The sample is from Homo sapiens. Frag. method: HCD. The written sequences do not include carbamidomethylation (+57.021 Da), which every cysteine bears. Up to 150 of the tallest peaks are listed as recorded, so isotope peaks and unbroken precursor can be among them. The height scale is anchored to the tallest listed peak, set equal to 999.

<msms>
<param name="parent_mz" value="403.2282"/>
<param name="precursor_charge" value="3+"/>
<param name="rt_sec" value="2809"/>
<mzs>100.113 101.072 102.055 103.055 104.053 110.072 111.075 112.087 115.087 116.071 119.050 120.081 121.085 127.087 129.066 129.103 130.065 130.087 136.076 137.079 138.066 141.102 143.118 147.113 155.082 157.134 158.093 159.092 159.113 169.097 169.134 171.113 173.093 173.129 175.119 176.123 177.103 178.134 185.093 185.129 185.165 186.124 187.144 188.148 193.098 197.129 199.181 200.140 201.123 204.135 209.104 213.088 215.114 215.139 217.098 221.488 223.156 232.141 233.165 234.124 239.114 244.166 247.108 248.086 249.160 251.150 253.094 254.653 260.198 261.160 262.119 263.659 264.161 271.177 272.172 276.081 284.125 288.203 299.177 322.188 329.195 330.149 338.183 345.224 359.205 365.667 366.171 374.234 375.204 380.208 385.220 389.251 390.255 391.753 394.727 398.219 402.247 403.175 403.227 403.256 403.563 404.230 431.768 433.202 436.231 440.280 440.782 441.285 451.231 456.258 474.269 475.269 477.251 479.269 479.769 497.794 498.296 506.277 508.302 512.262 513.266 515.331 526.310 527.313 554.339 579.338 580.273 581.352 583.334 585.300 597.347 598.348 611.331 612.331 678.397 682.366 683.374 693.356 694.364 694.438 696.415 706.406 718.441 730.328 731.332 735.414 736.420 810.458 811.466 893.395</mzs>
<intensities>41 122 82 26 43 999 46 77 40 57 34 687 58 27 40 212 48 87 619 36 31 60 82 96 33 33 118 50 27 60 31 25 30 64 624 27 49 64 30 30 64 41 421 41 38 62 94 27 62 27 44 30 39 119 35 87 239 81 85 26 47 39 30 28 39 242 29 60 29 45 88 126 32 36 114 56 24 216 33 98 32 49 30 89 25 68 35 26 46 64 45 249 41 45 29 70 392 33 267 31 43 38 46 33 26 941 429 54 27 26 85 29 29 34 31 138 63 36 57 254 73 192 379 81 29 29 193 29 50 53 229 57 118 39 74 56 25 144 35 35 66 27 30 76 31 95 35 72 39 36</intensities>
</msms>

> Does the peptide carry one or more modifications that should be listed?
No modification to report.

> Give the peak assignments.
175.119 (y1 +R) | 288.203 (y2 +L) | 389.251 (y3 +T) | 526.310 (y4 +H) | 263.659 (y4^2+) | 597.347 (y5 +A) | 299.177 (y5^2+) | 696.415 (y6 +V) | 810.458 (y7 +N) | 479.269 (y8^2+ +F) | 251.150 (b2 +HL) | 398.219 (b3 +F) | 512.262 (b4 +N) | 611.331 (b5 +V) | 682.366 (b6 +A) | 158.093 (y1-NH3) | 271.177 (y2-NH3) | 186.124 (y3-H2O^2+) | 508.302 (y4-H2O) | 254.653 (y4-H2O^2+) | 579.338 (y5-H2O) | 380.208 (b3-H2O) | 223.156 (a2) | 583.334 (a5) | 403.227 (prec^3+) | 143.118 (VA-CO internal) | 171.113 (VA internal) | 187.144 (TL-CO internal) | 197.129 (TL-H2O internal) | 209.104 (AH internal) | 215.139 (TL internal) | 233.165 (LF-CO internal) | 234.124 (FN-CO internal) | 239.114 (HT internal) | 261.160 (LF internal) | 262.119 (FN internal) | 375.204 (LFN internal) | 474.269 (LFNV internal) | 110.072 (imm. H) | 112.087 (imm. R-NH3) | 120.081 (imm. F) | 111.075 (imm. H 13C) | 121.085 (imm. F 13C) | 176.123 (y1 13C) | 188.148 (TL-CO internal 13C) | 264.161 (y4^2+ 13C) | 390.255 (y3 13C) | 403.563 (prec^3+ 13C) | 475.269 (LFNV internal 13C) | 479.769 (y8^2+ 13C) | 513.266 (b4 13C) | 527.313 (y4 13C) | 598.348 (y5 13C) | 612.331 (b5 13C) | 683.374 (b6 13C) | 811.466 (y7 13C)

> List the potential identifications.
HLFNVAHTLR
P(correct): 99%

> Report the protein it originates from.
Multifunctional protein CAD (CAD, P27708), residues 1939 to 1948.